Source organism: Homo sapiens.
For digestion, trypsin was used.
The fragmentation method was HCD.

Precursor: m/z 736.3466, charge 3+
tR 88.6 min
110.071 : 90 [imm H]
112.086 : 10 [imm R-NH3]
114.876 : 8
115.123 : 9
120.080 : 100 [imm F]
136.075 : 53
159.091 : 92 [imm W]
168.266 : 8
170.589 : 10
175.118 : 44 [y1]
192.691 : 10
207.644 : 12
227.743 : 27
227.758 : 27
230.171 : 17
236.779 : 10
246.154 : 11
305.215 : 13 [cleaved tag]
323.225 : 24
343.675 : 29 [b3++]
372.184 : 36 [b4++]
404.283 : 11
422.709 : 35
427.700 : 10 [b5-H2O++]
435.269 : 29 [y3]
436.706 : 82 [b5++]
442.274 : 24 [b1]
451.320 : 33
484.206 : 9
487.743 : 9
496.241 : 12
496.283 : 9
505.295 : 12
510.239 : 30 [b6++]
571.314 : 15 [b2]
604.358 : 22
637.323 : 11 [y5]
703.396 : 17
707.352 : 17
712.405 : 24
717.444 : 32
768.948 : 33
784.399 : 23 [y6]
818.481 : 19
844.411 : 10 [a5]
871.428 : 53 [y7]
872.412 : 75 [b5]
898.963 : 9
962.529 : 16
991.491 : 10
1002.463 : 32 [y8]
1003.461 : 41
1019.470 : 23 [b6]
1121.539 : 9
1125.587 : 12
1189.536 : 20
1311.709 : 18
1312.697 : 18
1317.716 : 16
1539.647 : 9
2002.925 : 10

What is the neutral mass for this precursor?
Mass (neutral) 2206.018 Da, computed as (m/z − 1.00728) × 3.

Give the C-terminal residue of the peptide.
R, arginine.

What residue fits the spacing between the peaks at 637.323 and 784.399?
Measured gap 147.076 versus residue mass 147.068: a match to phenylalanine (F).

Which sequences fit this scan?
[TMTpro]-HEDGEFWMSFSDFLR
Certainty: very strong, 99%

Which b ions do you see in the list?
b1, b2, b3, b4, b5 and b6.

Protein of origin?
Calpain-2 catalytic subunit (CAPN2, P17655), residues 319 to 333.

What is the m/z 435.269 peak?
The peak at m/z 435.269 is assigned to y3, which represents the last 3 residues (FLR), charge 1+.